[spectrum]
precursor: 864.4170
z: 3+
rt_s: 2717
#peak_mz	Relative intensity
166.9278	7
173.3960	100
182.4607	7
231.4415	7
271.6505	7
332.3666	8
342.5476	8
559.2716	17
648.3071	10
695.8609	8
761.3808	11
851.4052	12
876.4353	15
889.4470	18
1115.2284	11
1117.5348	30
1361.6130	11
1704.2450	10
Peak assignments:
m/z 648.31: y5
m/z 761.38: y6 +L
m/z 889.45: y8 +GA
m/z 1117.53: y10 +PM
m/z 559.27: y10 2+
m/z 1361.61: y12 +DE
m/z 851.41: y15-NH3 2+
Likeliest peptide: AFVTEPDILLMDEPMGALDEQTR, possible
Observed mass: 2590.229 Da

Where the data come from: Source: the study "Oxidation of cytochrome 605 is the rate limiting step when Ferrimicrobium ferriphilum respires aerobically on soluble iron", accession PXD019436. The specimen is from Ferrimicrobium acidiphilum DSM 19497. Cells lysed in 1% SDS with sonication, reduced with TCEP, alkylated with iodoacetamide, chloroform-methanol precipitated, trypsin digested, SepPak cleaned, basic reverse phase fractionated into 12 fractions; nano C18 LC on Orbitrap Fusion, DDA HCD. Sample conditions: run type: fraction series; strain: DSM 19497; material: cells; fraction: basic reverse phase fraction 08. The enzyme used for digestion was trypsin. Acquisition details: instrument Orbitrap Fusion, fragmentation HCD.